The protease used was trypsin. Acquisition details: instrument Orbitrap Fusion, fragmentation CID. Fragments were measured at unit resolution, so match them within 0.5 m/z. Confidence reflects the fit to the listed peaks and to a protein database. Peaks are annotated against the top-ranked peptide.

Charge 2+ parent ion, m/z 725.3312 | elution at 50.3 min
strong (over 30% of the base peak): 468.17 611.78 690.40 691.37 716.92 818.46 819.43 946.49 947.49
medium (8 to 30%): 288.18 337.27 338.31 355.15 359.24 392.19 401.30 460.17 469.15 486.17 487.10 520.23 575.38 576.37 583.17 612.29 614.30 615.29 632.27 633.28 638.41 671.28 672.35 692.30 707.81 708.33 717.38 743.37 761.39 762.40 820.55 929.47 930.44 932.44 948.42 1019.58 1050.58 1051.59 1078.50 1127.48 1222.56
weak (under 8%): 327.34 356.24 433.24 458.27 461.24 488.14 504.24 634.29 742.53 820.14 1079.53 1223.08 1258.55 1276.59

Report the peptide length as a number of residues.
The peptide is 14 residues long.

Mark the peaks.
- 288.18: y2 +LR
- 359.24: y3 +A
- 460.17: y4 +T
- 575.38: y5 +D
- 690.40: y6 +D
- 761.39: y7 +A
- 818.46: y8 +G
- 946.49: y9 +Q
- 504.24: b5
- 632.27: b6 +Q
- 929.47: y9-NH3
- 355.15: b4-H2O
- 486.17: b5-H2O
- 614.30: b6-H2O
- 671.28: b7-H2O
- 742.53: b8-H2O
- 1258.55: b13-NH3
- 672.35: b7-NH3 or y6-H2O
- 743.37: b8-NH3 or y7-H2O
- 356.24: b4-H2O iso1
- 487.10: b5-H2O iso1

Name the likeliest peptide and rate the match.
{"EVGSMQGADDTALR": "99%"}

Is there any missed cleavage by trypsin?
None.

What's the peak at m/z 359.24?
The peak at m/z 359.24 belongs to y3, i.e. the last 3 residues (ALR), charge 1+.